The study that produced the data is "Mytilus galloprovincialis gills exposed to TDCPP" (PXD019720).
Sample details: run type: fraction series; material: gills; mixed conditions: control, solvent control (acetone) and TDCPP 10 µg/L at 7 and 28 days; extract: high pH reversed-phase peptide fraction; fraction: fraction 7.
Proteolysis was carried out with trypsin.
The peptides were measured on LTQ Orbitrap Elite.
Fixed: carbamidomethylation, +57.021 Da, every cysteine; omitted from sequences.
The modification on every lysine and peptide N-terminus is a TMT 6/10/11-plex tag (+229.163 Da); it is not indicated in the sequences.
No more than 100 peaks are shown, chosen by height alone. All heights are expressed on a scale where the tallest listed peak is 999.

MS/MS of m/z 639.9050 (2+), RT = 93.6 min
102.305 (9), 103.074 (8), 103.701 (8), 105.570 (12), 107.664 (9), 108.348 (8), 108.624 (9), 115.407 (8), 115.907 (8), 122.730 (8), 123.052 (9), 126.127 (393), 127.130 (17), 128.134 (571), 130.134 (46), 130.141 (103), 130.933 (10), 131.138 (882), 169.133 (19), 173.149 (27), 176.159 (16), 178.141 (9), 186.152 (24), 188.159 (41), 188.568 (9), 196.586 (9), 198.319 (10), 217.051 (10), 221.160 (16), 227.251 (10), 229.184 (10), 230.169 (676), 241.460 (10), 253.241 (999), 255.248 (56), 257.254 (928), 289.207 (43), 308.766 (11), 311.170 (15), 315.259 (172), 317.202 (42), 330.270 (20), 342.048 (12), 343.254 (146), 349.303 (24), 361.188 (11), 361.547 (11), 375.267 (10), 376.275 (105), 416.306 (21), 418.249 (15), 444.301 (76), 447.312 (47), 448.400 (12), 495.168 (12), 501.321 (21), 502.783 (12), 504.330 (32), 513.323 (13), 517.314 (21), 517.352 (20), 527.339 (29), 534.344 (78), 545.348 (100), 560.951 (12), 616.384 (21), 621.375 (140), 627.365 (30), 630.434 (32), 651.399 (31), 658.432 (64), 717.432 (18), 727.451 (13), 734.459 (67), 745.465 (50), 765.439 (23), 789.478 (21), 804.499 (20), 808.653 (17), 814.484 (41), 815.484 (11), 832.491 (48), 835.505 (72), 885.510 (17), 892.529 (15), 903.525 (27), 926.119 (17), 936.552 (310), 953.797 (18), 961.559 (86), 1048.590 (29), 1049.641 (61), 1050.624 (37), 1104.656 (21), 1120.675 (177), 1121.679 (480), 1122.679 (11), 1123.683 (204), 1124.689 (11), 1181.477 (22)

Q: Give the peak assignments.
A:
376.275	y1
447.312	y2
534.344	y3
621.375	y4
734.459	y5
835.505	y6
936.552	y7
343.254	b1
444.301	b2
545.348	b3
658.432	b4
745.465	b5
832.491	b6
903.525	b7
517.314	y3-NH3
717.432	y5-NH3
527.339	b3-H2O
727.451	b5-H2O
814.484	b6-H2O
315.259	a1
416.306	a2
517.352	a3
630.434	a4
804.499	a6
230.169	intact tag
126.127	reporter ion
127.130	reporter ion
128.134	reporter ion
130.134	reporter ion
130.141	reporter ion
131.138	reporter ion
815.484	b6-H2O 13C

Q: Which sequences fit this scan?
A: ITTLSSAK, very high
Probably mixed in: SPVNFQK [z=2] - y2 504.330, b3 513.323, b4 627.365, y3 651.399, y4 765.439, y6 961.559